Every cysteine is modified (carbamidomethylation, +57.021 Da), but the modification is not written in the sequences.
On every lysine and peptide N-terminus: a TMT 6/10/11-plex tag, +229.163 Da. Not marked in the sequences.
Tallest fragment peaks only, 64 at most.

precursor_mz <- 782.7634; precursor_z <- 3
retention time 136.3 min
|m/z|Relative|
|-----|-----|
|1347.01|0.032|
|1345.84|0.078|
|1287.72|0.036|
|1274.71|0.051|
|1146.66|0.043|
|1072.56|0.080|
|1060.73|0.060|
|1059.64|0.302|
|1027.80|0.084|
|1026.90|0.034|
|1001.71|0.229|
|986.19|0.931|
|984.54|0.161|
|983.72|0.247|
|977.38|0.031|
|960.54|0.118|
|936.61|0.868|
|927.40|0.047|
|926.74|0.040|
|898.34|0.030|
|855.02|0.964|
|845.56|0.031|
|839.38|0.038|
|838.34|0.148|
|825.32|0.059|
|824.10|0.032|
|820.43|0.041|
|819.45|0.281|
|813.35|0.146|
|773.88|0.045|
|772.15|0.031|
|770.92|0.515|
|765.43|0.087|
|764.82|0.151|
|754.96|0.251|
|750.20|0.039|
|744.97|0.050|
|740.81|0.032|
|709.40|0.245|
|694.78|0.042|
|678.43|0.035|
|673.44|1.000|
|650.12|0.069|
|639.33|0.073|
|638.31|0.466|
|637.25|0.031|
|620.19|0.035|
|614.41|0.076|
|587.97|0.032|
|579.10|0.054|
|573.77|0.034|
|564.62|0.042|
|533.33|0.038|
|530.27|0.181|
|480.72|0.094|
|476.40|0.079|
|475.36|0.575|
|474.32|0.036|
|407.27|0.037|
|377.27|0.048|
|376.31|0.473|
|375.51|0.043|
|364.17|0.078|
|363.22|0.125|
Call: LAAEQAFVSQAYEAYVK (confidence 0.99)
PTMs: only the fixed ones
Molecular formula: C103[13C]8H170N22[15N]2O31
Error: +0.5 ppm
Backbone bonds with an ion: 12 of 16
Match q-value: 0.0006
Precursor neutral mass: 2345.268 Da
Cleavage: one end was not made by the enzyme
Residues whose order the peaks leave open: L1-E4, Q5-A6
Ion assignments: 376.31 = y1, 475.36 = y2, 638.31 = y3, 709.40 = y4, 838.34 = y5, 1072.56 = y7, 1287.72 = y9, 614.41 = b4, 813.35 = b6, 960.54 = b7, 480.72 = b7²⁺, 1059.64 = b8, 530.27 = b8²⁺, 1146.66 = b9, 573.77 = b9²⁺, 1274.71 = b10, 1345.84 = b11, 673.44 = b11²⁺, 754.96 = b12²⁺, 819.45 = b13²⁺, 855.02 = b14²⁺, 936.61 = b15²⁺, 986.19 = b16²⁺, 377.27 = y1 M+1, 476.40 = y2 M+1, 639.33 = y3 M+1, 839.38 = y5 M+1, 1060.73 = b8 M+1, 1347.01 = b11 M+1

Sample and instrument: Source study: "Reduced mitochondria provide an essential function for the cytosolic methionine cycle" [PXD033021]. This sample is of Paratrimastix pyriformis origin. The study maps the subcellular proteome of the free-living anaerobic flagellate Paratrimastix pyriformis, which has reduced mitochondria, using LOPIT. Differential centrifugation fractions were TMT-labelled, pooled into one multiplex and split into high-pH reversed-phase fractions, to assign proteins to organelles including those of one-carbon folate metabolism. The sample was digested using trypsin. MS instrument: Orbitrap Fusion | fragmentation: CID. The fragment scans are low resolution (about ±0.5 m/z).